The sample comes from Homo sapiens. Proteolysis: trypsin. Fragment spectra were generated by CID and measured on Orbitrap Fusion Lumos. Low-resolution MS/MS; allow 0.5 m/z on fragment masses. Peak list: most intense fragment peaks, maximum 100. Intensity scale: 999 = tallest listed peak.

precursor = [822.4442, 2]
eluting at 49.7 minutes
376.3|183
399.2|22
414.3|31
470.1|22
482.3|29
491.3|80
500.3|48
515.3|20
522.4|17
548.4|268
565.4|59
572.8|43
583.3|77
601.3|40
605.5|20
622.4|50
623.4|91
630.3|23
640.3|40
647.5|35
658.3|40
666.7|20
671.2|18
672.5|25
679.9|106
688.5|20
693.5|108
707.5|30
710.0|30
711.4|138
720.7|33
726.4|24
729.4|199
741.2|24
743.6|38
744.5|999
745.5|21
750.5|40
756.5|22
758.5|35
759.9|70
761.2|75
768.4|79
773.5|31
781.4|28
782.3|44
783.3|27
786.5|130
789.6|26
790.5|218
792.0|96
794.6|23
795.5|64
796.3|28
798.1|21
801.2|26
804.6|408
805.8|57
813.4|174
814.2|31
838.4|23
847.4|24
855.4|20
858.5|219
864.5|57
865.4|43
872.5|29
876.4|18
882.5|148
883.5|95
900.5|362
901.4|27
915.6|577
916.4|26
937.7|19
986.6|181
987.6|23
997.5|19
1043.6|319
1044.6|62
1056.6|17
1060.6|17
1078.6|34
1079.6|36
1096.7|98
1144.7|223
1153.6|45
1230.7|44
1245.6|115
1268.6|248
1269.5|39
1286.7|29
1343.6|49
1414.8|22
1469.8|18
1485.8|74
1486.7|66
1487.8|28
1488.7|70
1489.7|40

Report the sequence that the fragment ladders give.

The neutral mass of the precursor (m/z 822.4442, 2+) is 1642.874 Da.

y fragments, read from the C-terminus, starting with one water and one proton (19.018):
y1 376.3: +357.3 = K(+229.16)
y2 491.3: +115.0 = D
y3 548.4: +57.1 = G
y4 647.5: +99.1 = V
y5 744.5: +97.0 = P
y6 858.5: +114.0 = N
y7 915.6: +57.1 = G
y8 986.6: +71.0 = A
y9 1043.6: +57.0 = G
y10 1144.7: +101.1 = T
y11 1245.6: +100.9 = T
The gap from the last y ion to the whole peptide (MH+) is 398.3, which corresponds to a gap, left open

Reading the b ions from the N-terminus, with a proton (1.007) as the start:
b(n) 399.2: +398.2 = a gap, left open
b(n) 500.3: +101.1 = T
b(n) 601.3: +101.0 = T
b(n) 658.3: +57.0 = G
b(n) 729.4: +71.1 = A
b(n) 786.5: +57.1 = G
b(n) 900.5: +114.0 = N
b(n) 997.5: +97.0 = P
b(n) 1096.7: +99.2 = V
b(n) 1153.6: +56.9 = G
b(n) 1268.6: +115.0 = D
Subtract the last b ion from the whole peptide (MH+, less water): 357.3 = K(+229.16)

So far the sequence reads [gap 398.2]TTGAGNPVGDK[+229.1629], with masses in place of the unread parts.

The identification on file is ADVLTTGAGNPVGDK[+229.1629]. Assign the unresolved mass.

398.2 Da is ADVL, whose residues add up to 398.217.
Calculated mass 1642.873 Da; observed 1642.874 Da.

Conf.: 99%
Peak assignments: 376.3 (y1+), 399.2 (b4+), 482.3 (b5-H2O+), 491.3 (y2+), 500.3 (b5+), 548.4 (y3+), 583.3 (b6-H2O+), 601.3 (b6+), 623.4 (y11++), 640.3 (b7-H2O+), 647.5 (y4+), 658.3 (b7+), 679.9 (y12++), 711.4 (b8-H2O+), 729.4 (b8+), 744.5 (y5+), 745.5 (y5+ isotope), 758.5 (a9+), 768.4 (b9-H2O+), 786.5 (b9+), 813.4 (p-H2O++), 858.5 (y6+), 872.5 (a10+), 882.5 (b10-H2O+), 900.5 (b10+), 901.4 (b10+ isotope), 915.6 (y7+), 916.4 (y7+ isotope), 986.6 (y8+), 987.6 (y8+ isotope), 997.5 (b11+), 1043.6 (y9+), 1044.6 (y9+ isotope), 1078.6 (b12-H2O+), 1079.6 (b12-NH3+), 1096.7 (b12+), 1144.7 (y10+), 1153.6 (b13+), 1245.6 (y11+), 1268.6 (b14+), 1269.5 (b14+ isotope)